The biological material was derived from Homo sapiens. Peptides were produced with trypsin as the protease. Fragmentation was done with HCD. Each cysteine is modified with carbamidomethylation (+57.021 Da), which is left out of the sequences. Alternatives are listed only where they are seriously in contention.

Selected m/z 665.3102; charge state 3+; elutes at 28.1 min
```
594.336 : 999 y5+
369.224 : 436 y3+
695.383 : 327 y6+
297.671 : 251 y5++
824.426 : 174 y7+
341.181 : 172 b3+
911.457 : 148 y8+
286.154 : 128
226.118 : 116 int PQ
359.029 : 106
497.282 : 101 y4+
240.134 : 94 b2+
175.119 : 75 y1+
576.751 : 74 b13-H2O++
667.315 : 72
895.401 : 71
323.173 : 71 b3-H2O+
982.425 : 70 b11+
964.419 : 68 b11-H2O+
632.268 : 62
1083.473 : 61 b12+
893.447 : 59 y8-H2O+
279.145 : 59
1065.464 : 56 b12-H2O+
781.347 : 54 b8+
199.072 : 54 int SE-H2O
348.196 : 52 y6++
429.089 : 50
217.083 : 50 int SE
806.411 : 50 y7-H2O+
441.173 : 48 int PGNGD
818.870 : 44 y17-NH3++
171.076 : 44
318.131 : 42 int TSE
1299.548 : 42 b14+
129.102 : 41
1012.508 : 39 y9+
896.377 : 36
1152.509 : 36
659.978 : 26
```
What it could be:
1. (-17.03)-QKTPGNGDGGSTSETPQPPR | 99%
Mods: cyclisation to pyroglutamate on the N-terminus | Chemical formula: C81H128N26O33 | Calculated monoisotopic mass: 1992.9137 Da | Intensity explained: 84% | Bonds covered: 11 of 19 | Protein: Mortality factor 4-like protein 1 (MORF4L1, Q9UBU8) | Protein positions: 154-173 | Species: Homo sapiens | Measured neutral mass: 1992.909 Da | Order taken from the database: Q1-K2, P4-D8, G9-S11